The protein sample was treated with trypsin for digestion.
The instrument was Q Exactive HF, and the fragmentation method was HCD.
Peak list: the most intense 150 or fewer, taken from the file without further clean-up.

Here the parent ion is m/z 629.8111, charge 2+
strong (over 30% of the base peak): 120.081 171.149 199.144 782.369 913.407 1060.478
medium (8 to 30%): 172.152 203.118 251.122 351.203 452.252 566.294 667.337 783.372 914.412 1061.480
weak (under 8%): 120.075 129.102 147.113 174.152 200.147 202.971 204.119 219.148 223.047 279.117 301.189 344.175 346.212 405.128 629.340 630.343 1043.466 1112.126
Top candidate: VVFMDTNTGFK
Probability correct: 0.99
Modifications: none
Molecular formula: C57H87N13O17S
Calculated monoisotopic mass: 1257.6064 Da
Share of listed intensity explained: 85%
Cleavages seen: 8 of 10
Measured neutral mass: 1257.608 Da
Peak identities: 120.081: imm. F, 129.102: y1-H2O, 147.113: y1, 171.149: a2, 172.152: a2+i, 199.144: b2, 200.147: b2+i, 251.122: int. FM-CO, 279.117: int. FM, 346.212: b3, 351.203: y3, 452.252: y4, 566.294: y5, 667.337: y6, 782.369: y7, 783.372: y7+i, 913.407: y8, 914.412: y8+i, 1060.478: y9, 1061.480: y9+i